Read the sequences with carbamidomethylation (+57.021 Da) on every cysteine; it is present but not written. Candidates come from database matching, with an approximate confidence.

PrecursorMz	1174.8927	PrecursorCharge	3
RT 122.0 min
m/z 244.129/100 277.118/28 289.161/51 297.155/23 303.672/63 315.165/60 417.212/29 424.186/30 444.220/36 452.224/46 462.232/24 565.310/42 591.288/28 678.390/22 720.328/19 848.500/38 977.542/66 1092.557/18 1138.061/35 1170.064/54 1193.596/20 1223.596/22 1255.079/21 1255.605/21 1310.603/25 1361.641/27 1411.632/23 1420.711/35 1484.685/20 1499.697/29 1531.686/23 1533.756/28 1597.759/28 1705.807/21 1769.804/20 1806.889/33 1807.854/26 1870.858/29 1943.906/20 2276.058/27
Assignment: TAAAFFEFEGLPAYHTGDLGSM[Oxidation]TDEGLLLYGGR (confidence 0.99)
Calculated monoisotopic mass: 3521.6449 Da; Explained intensity: 68%; Bonds covered: 16 of 32; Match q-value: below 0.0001; Protein's organism: Streptococcus mutans; Order taken from the database: T1-A3, F6-L11, P12-H15, G17-D18, G20-M22, G26-L27, G31-R33
Peak annotations: y3 (289.161); y4 (452.224); y5 (565.310); y6 (678.390); y8 (848.500); y9 (977.542); y10 (1092.557); y11 (1193.596); y14 (1484.685); y15 (1597.759); y17 (1769.804); y18 (1870.858); y22^2+ (1170.064); b3 (244.129); b4 (315.165); b5 (462.232); y14-64 (1420.711); y18-64 (1806.889); y25-18^2+ (1310.603); b4-18 (297.155); b5-18 (444.220); b6-18 (591.288); b7-18 (720.328); internal-FE (277.118); internal-FFE (424.186)

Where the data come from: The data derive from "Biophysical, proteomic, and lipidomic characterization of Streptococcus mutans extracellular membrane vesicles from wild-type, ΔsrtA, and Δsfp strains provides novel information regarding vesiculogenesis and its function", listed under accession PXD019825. The sample was prepared from Streptococcus mutans serotype C. For digestion, trypsin was used. Source instrument: Q Exactive HF.